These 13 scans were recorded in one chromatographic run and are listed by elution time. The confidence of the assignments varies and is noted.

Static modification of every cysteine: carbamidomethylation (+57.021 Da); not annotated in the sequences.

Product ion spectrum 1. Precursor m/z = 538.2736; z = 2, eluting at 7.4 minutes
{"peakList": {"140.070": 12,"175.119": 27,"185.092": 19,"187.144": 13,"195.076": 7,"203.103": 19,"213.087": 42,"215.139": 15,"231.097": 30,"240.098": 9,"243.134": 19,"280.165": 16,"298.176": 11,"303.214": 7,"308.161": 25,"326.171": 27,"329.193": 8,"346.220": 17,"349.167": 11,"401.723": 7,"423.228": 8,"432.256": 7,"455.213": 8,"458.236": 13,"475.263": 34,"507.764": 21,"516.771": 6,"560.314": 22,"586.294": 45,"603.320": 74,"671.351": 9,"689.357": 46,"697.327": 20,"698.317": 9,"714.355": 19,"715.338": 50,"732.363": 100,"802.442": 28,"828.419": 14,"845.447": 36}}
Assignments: 175.119 y1, 187.144 internal TI-CO, 203.103 a2, 213.087 b2-H2O, 215.139 internal TI, 231.097 b2, 243.134 internal IE, 326.171 b3-H2O, 329.193 y2-NH3, 346.220 y2, 423.228 y6 2+, 455.213 b4-H2O, 458.236 y3-NH3, 475.263 y3, 586.294 y4-NH3, 603.320 y4, 714.355 y5-H2O, 715.338 y5-NH3, 732.363 y5, 828.419 y6-NH3, 845.447 y6
Potential peptides:
- ETIEQEK(carb)R: fairly high
Modifications: carbamylation on K7
Cleavages seen: 6 of 7
Residues whose order the peaks leave open: E1-T2

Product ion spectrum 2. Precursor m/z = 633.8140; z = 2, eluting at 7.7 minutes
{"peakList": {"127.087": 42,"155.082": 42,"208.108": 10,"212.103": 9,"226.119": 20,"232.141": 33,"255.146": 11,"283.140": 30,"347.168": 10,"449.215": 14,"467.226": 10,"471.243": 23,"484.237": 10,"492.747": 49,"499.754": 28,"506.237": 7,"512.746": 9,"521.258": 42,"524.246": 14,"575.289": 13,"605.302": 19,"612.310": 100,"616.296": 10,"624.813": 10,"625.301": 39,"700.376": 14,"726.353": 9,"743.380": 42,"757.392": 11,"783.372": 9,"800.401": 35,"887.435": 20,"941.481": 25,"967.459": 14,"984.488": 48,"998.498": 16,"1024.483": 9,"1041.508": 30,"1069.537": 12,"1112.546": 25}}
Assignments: 127.087 a2, 155.082 b2, 208.108 b3-H2O, 226.119 b3, 232.141 y2, 255.146 a4, 283.140 b4, 347.168 y3, 449.215 b6-H2O, 467.226 b6, 484.237 y10-NH3 2+, 492.747 y10 2+, 506.237 b7-H2O, 512.746 y11-NH3 2+, 521.258 y11 2+, 524.246 b7, 575.289 y5, 605.302 y13 2+, 624.813 p-H2O 2+, 625.301 p-NH3 2+, 726.353 y7-NH3, 743.380 y7, 783.372 y8-NH3, 800.401 y8, 887.435 y9, 967.459 y10-NH3, 984.488 y10, 1024.483 y11-NH3, 1041.508 y11, 1112.546 y12
Potential peptides:
- GPAGPSGPAGK(carb)DGR: fairly high
Modifications: carbamylation on K11
Cleavages seen: 10 of 13
Residues whose order the peaks leave open: P8-A9, G10-K11, G13-R14

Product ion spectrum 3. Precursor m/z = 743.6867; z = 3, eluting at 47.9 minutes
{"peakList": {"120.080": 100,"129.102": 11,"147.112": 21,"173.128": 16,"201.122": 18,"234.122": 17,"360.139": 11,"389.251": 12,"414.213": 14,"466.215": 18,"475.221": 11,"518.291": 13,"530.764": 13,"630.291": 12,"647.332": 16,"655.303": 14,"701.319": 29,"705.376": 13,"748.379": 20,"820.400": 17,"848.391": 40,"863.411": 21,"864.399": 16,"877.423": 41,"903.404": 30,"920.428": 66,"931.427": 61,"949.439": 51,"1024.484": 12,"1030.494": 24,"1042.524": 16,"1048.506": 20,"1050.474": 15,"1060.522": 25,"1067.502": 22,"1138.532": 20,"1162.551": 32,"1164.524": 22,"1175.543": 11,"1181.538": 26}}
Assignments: 120.080 imm(F), 129.102 y1-H2O, 147.112 y1, 173.128 internal TV-CO, 201.122 internal TV, 360.139 internal TEE, 389.251 y3, 414.213 b3, 466.215 b8-H2O 2+, 475.221 b8 2+, 518.291 y4, 630.291 b5, 647.332 y5, 655.303 b11 2+, 701.319 b6, 748.379 y6, 820.400 a7, 848.391 b7, 863.411 y7, 903.404 y8-NH3, 920.428 y8, 931.427 b8-H2O, 949.439 b8, 1030.494 b9-H2O, 1048.506 b9, 1050.474 y9-NH3, 1067.502 y9, 1162.551 b10, 1164.524 y10-NH3, 1181.538 y10
Potential peptides:
- LYHSEAFTVNFGDTEEAK(carb)K: fairly high
Modifications: carbamylation on K18
Cleavages seen: 14 of 18
Residues whose order the peaks leave open: L1-H3, S4-E5, A17-K18

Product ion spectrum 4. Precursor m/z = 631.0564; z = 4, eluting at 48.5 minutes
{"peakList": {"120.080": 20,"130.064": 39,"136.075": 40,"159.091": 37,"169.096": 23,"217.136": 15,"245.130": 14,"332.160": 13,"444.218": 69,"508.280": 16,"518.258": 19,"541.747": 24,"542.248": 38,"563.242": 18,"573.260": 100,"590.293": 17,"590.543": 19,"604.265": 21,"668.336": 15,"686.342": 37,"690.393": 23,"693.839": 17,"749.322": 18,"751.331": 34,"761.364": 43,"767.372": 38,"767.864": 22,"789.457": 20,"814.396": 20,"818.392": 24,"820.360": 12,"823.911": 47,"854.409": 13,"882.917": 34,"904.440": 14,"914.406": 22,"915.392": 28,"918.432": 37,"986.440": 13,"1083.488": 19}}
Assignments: 136.075 imm(Y), 159.091 imm(W), 169.096 internal PA, 332.160 b3, 444.218 y4, 573.260 y5, 590.293 y21 4+, 590.543 y21 4+ isotope, 668.336 y6-H2O, 686.342 y6, 761.364 b13 2+, 814.396 y8, 854.409 b14 2+, 882.917 b15 2+, 918.432 b16 2+
Potential peptides:
- YPALHKPENQDIDWGALEGET(-h2o)R: very low
- YPALHKPENQDIDWGALEGE(-h2o)TR: very low
The site of the modification is ambiguous.

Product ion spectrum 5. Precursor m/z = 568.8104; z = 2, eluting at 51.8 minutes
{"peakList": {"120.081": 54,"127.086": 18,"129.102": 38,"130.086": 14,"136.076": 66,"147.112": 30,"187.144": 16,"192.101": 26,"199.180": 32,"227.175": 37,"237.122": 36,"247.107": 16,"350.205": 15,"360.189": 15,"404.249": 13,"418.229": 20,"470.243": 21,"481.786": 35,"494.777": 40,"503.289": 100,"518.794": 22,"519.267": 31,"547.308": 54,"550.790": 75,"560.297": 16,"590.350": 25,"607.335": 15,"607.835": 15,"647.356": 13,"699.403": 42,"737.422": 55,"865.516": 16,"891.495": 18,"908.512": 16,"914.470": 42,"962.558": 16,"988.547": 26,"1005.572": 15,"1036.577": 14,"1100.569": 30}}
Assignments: 120.081 imm(F), 129.102 y1-H2O, 130.086 y1-NH3, 147.112 y1, 404.249 y4, 494.777 y9-NH3 2+, 503.289 y9 2+, 560.297 p-NH3 2+, 590.350 y6, 737.422 y7, 891.495 y8-NH3, 908.512 y8, 988.547 y9-NH3, 1005.572 y9
Potential peptides:
- MPK(carb)FSVSGLK: fairly high
Modifications: carbamylation on K3
Cleavages seen: 6 of 9
Residues whose order the peaks leave open: S5-V6, S7-L9

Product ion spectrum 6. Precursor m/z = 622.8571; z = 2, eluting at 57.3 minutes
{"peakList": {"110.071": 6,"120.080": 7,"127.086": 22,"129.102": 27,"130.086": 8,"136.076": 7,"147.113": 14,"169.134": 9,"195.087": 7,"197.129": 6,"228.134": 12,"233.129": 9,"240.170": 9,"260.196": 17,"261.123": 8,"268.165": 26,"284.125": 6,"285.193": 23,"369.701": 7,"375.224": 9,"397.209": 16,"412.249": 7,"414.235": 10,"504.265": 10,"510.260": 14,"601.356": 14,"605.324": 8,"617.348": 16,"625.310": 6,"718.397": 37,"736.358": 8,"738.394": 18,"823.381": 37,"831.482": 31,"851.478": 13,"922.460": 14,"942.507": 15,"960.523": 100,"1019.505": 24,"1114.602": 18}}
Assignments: 129.102 y1-H2O, 130.086 y1-NH3, 147.113 y1, 260.196 y2, 268.165 b2-NH3, 285.193 b2, 375.224 y3, 397.209 b3-NH3, 414.235 b3, 504.265 y4, 617.348 y5, 718.397 y6, 831.482 y7, 942.507 y8-H2O, 960.523 y8, 1114.602 y9-NH3
Potential peptides:
- LK(carb)ELTLEDLK: fairly high
Modifications: carbamylation on K2
Cleavages seen: 8 of 9
Residues whose order the peaks leave open: L1-K2

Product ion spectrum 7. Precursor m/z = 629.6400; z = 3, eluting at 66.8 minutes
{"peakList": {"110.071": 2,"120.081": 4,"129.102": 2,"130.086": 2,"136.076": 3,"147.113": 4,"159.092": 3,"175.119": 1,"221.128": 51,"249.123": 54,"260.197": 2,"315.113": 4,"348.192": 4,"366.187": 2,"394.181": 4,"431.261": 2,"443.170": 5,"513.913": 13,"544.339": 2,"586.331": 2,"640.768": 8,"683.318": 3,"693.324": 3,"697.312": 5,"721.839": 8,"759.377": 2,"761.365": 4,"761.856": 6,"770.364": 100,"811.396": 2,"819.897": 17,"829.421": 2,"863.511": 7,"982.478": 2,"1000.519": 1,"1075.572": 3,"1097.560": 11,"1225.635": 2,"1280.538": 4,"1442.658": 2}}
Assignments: 120.081 imm(F), 129.102 y1-H2O, 130.086 y1-NH3, 147.113 y1, 221.128 a2, 249.123 b2, 260.197 y2, 315.113 internal PGC, 348.192 b3, 431.261 y4, 443.170 internal PGCQ, 513.913 y14 3+, 544.339 y5, 693.324 y12 2+, 721.839 y13 2+, 761.365 y14-H2O 2+, 761.856 y14-NH3 2+, 770.364 y14 2+, 811.396 y15-NH3 2+, 819.897 y15 2+, 1000.519 y9, 1097.560 y10, 1442.658 y13
Potential peptides:
- TFVPGCQPGEFTLGNIK + a sodium ion in place of a proton (+21.982 Da) (site open): fairly high

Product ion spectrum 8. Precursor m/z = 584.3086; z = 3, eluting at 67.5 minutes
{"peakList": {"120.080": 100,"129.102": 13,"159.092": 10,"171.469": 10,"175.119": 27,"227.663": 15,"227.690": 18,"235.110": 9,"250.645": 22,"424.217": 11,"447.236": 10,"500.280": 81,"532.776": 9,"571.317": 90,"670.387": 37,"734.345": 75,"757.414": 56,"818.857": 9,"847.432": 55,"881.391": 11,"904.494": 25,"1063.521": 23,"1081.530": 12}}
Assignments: 120.080 imm(F), 175.119 y1, 250.645 y4 2+, 424.217 b8 2+, 447.236 b4, 500.280 y4, 571.317 y5, 670.387 y6, 734.345 b7, 757.414 y7, 847.432 b8, 904.494 y8, 1063.521 b10-H2O, 1081.530 b10
Potential peptides:
- ID(-h2o)HVTGEIFSVAPLDR: low
- IDHVT(-h2o)GEIFSVAPLDR: very low
- IDHVTGE(-h2o)IFSVAPLDR: very low
The site of the modification is ambiguous.

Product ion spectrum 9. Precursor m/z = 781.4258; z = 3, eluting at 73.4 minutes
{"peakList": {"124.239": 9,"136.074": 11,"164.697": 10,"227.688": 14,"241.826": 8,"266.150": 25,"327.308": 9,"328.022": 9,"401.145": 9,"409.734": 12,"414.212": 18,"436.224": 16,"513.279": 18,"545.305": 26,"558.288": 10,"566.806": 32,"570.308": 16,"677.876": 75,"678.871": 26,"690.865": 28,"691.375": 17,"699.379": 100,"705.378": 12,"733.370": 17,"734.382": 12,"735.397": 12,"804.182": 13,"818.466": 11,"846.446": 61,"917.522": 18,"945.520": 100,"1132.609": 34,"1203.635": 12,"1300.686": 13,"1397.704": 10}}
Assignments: 136.074 imm(Y), 266.150 internal PPA, 414.212 b3, 436.224 y4, 513.279 b4, 558.288 y10-NH3 2+, 566.806 y10 2+, 570.308 b5, 690.865 y13-NH3 2+, 699.379 y13 2+, 733.370 b6, 735.397 y7, 846.446 b7, 917.522 a8, 945.520 b8, 1132.609 y10, 1203.635 y11, 1300.686 y12
Potential peptides:
- YLHVGYIVPPAPEK(carb)SIVGMTK: fairly high
Modifications: carbamylation on K14
Cleavages seen: 11 of 20
Residues whose order the peaks leave open: Y1-H3, P12-K14, S15-V17, G18-K21

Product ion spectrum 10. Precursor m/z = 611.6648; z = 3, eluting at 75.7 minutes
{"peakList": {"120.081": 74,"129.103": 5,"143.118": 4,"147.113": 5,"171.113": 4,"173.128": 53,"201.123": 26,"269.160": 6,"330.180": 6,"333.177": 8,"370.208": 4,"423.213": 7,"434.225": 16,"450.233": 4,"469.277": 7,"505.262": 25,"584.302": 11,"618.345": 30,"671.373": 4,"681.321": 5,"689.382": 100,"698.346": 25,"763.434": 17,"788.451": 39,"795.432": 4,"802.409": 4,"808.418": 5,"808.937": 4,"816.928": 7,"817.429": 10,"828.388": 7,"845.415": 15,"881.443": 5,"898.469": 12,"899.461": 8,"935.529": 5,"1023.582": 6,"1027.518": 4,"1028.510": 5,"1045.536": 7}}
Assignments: 120.081 imm(F), 129.103 y1-H2O, 143.118 internal VA-CO, 147.113 y1, 171.113 internal VA, 173.128 a2, 201.123 b2, 269.160 internal PK(carb), 333.177 y3, 370.208 internal PK(carb)T, 434.225 y4, 469.277 b4, 505.262 y5, 584.302 internal PK(carb)TVD, 618.345 y6, 671.373 y7-H2O, 689.382 y7, 698.346 internal PK(carb)TVDN, 788.451 y8, 808.418 y15-NH3 2+, 816.928 y15 2+, 817.429 y15 2+ isotope, 881.443 b8-NH3, 898.469 b8, 935.529 y9, 1027.518 b9-H2O, 1028.510 b9-NH3, 1045.536 b9
Potential peptides:
- TVPK(carb)TVDNFVALATGEK: fairly high
Modifications: carbamylation on K4
Cleavages seen: 10 of 16
Residues whose order the peaks leave open: T1-V2, P3-K4, T5-N8, G15-E16

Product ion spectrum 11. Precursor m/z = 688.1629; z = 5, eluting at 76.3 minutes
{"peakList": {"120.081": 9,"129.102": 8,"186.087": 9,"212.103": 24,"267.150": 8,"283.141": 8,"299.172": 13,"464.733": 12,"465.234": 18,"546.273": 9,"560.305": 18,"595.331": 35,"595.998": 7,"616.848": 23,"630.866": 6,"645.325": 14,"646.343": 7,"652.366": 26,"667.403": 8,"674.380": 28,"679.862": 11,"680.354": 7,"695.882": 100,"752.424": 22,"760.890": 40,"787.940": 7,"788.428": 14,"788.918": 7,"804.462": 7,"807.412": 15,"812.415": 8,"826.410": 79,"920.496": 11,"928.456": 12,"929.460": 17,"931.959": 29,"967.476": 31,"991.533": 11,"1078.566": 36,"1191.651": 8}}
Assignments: 186.087 internal NA, 212.103 internal PN, 283.141 internal PNA, 299.172 internal NAL, 560.305 y9 2+, 595.998 y16 3+, 616.848 y10 2+, 645.325 b19 3+, 652.366 y11 2+, 667.403 y5, 695.882 y12 2+, 752.424 y13 2+, 760.890 b15 2+, 787.940 y14 2+, 804.462 y6, 826.410 b16 2+, 931.959 b18 2+, 967.476 b19 2+, 1191.651 b12
Potential peptides:
- KVADALTNAVAHVDDMPNALSALSDLHAHK(carb)LR: very low

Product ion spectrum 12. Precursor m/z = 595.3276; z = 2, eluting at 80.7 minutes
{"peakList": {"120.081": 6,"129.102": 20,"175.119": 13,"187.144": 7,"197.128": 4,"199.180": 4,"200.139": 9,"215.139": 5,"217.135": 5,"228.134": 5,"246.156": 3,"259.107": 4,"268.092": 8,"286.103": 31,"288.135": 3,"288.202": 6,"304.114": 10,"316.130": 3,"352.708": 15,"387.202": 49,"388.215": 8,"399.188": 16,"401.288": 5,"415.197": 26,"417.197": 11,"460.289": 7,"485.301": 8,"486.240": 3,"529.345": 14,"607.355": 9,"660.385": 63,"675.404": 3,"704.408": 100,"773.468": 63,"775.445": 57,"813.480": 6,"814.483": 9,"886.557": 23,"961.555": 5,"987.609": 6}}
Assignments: 120.081 imm(F), 175.119 y1, 228.134 internal GVA, 246.156 y2, 259.107 b2, 288.135 a3, 316.130 b3, 352.708 y6 2+, 387.202 a4, 415.197 b4, 460.289 y4, 607.355 y5, 704.408 y6, 775.445 y7
Potential peptides:
- Q(-nh3)FGVAPFTIAR: low

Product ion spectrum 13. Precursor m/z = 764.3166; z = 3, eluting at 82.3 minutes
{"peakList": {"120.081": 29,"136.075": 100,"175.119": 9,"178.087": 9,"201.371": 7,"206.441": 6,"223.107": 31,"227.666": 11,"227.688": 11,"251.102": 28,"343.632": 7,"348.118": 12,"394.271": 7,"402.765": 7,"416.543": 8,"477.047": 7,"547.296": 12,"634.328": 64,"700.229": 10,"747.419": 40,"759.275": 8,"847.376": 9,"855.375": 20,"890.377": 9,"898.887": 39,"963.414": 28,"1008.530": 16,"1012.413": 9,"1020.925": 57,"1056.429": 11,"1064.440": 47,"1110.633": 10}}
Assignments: 120.081 imm(F), 136.075 imm(Y), 175.119 y1, 223.107 a2, 251.102 b2, 348.118 b3-H2O, 547.296 y4, 634.328 y5, 747.419 y6, 855.375 y14 2+, 890.377 y15-NH3 2+, 898.887 y15 2+, 963.414 y16 2+, 1008.530 y8, 1012.413 y17-NH3 2+, 1020.925 y17 2+, 1064.440 y18 2+
Potential peptides:
- YSDESGNMDFDNFISCLVR, carrying a sodium ion in place of a proton (+21.982 Da) at an undetermined site: fairly high

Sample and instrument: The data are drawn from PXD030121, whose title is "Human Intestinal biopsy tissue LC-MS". Sample source (organism): Homo sapiens. Experimental condition: material: colon biopsy tissue; clinical group: severe ulcerative colitis; treatment: none (no infliximab history). The protease used was trypsin. Note that the data were acquired on Orbitrap Exploris 480 with HCD fragmentation.